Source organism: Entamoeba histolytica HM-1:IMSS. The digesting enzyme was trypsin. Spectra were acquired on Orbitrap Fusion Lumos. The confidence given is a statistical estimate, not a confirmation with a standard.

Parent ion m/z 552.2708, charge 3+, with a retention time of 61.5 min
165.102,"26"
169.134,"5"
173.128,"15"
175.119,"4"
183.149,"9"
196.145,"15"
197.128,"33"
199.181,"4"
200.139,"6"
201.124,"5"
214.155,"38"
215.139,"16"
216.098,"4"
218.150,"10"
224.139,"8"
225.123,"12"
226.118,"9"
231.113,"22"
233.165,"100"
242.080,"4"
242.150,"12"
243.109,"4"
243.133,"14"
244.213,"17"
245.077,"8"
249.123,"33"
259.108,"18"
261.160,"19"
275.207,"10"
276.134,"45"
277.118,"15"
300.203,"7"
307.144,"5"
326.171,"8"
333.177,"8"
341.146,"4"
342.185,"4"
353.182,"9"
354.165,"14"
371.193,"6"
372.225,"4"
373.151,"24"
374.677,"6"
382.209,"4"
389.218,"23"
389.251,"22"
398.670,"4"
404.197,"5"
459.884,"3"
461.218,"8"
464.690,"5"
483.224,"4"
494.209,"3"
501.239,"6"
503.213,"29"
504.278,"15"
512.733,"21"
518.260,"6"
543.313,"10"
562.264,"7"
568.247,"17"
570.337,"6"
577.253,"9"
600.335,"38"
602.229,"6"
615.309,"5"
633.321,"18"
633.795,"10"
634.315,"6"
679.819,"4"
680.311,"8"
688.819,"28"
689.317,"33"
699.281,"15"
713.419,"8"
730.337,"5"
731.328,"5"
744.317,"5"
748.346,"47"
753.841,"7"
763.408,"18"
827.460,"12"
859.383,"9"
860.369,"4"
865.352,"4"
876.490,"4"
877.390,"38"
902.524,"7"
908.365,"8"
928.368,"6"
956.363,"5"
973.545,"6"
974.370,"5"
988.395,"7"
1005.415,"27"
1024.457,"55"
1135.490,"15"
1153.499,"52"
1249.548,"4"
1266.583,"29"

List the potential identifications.
1) LFQIEFEDEDNKK | almost certain, 99%

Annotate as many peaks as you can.
214.155 is int. QI-CO, 215.139 is int. IE-CO, 225.123 is int. IE-H2O, 233.165 is a2, 242.150 is int. QI, 243.133 is int. IE, 245.077 is int. ED, 249.123 is int. EF-CO, 259.108 is int. EF-H2O, 261.160 is b2, 275.207 is y2, 276.134 is int. FQ, 277.118 is int. EF, 353.182 is int. QIE-H2O, 371.193 is int. QIE, 372.225 is y3-NH3, 374.677 is y6++, 389.218 is b3, 389.251 is y3, 504.278 is y4, 512.733 is y8++, 518.260 is int. FQIE, 568.247 is y9-H2O++, 577.253 is y9++, 615.309 is y5-H2O, 633.321 is y5, 633.795 is y10++, 688.819 is y11-H2O++, 689.317 is y11-NH3++, 730.337 is y6-H2O, 748.346 is y6, 859.383 is y7-H2O, 860.369 is y7-NH3, 877.390 is y7, 1024.457 is y8, 1135.490 is y9-H2O, 1153.499 is y9, 1266.583 is y10

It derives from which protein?
Proline--tRNA ligase (EHI_040400, C4M2G9), residues 274 to 286.